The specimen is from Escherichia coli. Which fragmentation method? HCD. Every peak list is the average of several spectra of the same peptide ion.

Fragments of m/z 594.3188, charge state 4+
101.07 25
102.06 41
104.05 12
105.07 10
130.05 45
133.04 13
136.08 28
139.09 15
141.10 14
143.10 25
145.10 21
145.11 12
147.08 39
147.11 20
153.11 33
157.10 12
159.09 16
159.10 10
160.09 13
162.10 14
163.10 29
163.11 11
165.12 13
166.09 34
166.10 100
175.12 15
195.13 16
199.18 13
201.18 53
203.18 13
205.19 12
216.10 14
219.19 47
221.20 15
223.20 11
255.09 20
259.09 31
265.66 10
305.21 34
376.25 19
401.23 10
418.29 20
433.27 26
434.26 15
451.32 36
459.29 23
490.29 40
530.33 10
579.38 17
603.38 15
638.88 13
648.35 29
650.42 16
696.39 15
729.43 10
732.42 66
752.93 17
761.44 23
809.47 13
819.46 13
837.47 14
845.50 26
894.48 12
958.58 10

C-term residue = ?
Glutamine, symbol Q.

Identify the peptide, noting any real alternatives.
(itraq8)-QGLEIISQC(cam)FDEAK(itraq8)Q (confidence 0.99)

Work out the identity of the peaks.
101.07 immonium Q; 102.06 immonium E; 130.05 y1-NH3; 133.04 immonium C(cam); 147.08 y1; 305.21 tag ion; 433.27 b1; 490.29 b2; 579.38 y2; 603.38 b3; 650.42 y3; 732.42 b4; 761.44 y4-H2O; 845.50 b5; 894.48 y5; 958.58 b6